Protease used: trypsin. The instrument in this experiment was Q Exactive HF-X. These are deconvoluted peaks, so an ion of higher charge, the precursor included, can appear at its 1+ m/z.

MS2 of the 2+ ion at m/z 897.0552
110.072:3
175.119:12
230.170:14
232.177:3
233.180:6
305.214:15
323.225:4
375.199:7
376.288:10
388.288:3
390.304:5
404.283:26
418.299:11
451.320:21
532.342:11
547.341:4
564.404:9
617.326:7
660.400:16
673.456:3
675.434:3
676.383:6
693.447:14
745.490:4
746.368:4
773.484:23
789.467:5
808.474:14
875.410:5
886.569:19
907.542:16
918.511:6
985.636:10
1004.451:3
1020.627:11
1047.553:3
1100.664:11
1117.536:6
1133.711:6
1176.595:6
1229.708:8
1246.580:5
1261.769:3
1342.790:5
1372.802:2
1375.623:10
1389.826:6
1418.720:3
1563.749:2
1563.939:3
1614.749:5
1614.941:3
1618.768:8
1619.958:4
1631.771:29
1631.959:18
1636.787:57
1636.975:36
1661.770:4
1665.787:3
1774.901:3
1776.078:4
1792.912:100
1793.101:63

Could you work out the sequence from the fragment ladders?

Precursor (2+) at m/z 897.0552: neutral mass 1792.096 Da.

With water plus a proton (19.018) as the starting point, the y ladder from the C-terminus reads:
y1 451.320: +432.302 = K(+304.21)
y2 564.404: +113.084 = L/I
y3 693.447: +129.043 = E
y4 808.474: +115.027 = D
y5 907.542: +99.068 = V
y6 1020.627: +113.085 = L/I
y7 1133.711: +113.084 = L/I
y8 1261.769: +128.058 = Q
y9 1389.826: +128.057 = Q
Going from the last y ion to the whole peptide (MH+): 403.28 = V with the terminal +304.21

For the b series, read from the N-terminus and start from a proton (1.007):
b1 404.283: +403.276 = V with the terminal +304.21
b2 532.342: +128.059 = Q
b3 660.400: +128.058 = Q
b4 773.484: +113.084 = L/I
b5 886.569: +113.085 = L/I
b6 985.636: +99.067 = V
b7 1100.664: +115.028 = D
b8 1229.708: +129.044 = E
b9 1342.790: +113.082 = L/I
Gap between the last b ion and the whole peptide (MH+, less water): 432.30 = K(+304.21)

For the matched peptide, [TMTpro]-VQQLIVDELK[TMTpro], the calculated mass is 1792.096 Da. Note that the steps do not separate L from I.

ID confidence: 0.99
Annotation: {"precursor": 1793.101, "b1": 404.283, "b4": 773.484, "y1": 451.320, "b5": 886.569, "y5": 907.542, "b3": 660.400, "whole tag": 305.214, "y3": 693.447, "y4": 808.474, "b7": 1100.664, "y6": 1020.627, "b2": 532.342, "b6": 985.636, "a1": 376.288, "y2": 564.404, "b8": 1229.708, "y9": 1389.826, "y7": 1133.711, "b9": 1342.790, "a4": 745.490, "y3-H2O": 675.434, "y8": 1261.769, "y9-NH3": 1372.802}